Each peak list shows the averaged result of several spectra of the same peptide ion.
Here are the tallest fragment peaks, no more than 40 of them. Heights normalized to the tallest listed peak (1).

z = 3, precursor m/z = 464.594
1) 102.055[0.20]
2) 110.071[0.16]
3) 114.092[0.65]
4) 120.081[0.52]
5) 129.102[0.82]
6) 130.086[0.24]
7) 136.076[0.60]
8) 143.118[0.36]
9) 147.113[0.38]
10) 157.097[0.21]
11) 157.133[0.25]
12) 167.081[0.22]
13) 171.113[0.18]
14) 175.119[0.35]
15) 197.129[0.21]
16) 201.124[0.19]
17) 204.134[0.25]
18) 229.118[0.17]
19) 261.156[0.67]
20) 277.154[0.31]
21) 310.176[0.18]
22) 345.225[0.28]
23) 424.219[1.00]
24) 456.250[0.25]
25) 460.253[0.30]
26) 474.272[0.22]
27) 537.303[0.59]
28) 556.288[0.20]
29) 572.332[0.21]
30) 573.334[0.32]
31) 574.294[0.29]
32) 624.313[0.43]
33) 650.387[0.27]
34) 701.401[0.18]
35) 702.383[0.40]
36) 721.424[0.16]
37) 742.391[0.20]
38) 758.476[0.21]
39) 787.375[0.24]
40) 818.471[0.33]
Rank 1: (+42.01)-AANKFPAIIYGGK
Reliability: fairly high, 95%
Chemical formula: C66H102N16O17 | Backbone bonds with an ion: 8 of 12 | Protein match: Large ribosomal subunit protein bL25 (rplY, P68919) | Protein positions: 22-34 | Order not shown by the fragments: A1-F5
Assignments:
1) 102.055[0.20] [unknown]
2) 110.071[0.16] [unknown]
3) 114.092[0.65] [unknown]
4) 120.081[0.52] [imm(F)]
5) 129.102[0.82] [y1-H2O+]
6) 130.086[0.24] [y1-NH3+]
7) 136.076[0.60] [imm(Y)]
8) 143.118[0.36] [unknown]
9) 147.113[0.38] [y1+]
10) 157.097[0.21] [a2+]
11) 157.133[0.25] [unknown]
12) 167.081[0.22] [b2-H2O+]
13) 171.113[0.18] [unknown]
14) 175.119[0.35] [unknown]
15) 197.129[0.21] [unknown]
16) 201.124[0.19] [unknown]
17) 204.134[0.25] [y2+]
18) 229.118[0.17] [unknown]
19) 261.156[0.67] [y3+]
20) 277.154[0.31] [IY internal]
21) 310.176[0.18] [unknown]
22) 345.225[0.28] [unknown]
23) 424.219[1.00] [y4+]
24) 456.250[0.25] [unknown]
25) 460.253[0.30] [unknown]
26) 474.272[0.22] [unknown]
27) 537.303[0.59] [y5+]
28) 556.288[0.20] [b5-H2O+]
29) 572.332[0.21] [unknown]
30) 573.334[0.32] [unknown]
31) 574.294[0.29] [b5+]
32) 624.313[0.43] [unknown]
33) 650.387[0.27] [y6+]
34) 701.401[0.18] [unknown]
35) 702.383[0.40] [unknown]
36) 721.424[0.16] [y7+]
37) 742.391[0.20] [b7+]
38) 758.476[0.21] [unknown]
39) 787.375[0.24] [unknown]
40) 818.471[0.33] [y8+]

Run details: Origin (species): Escherichia coli. MS2 fragmentation method: HCD.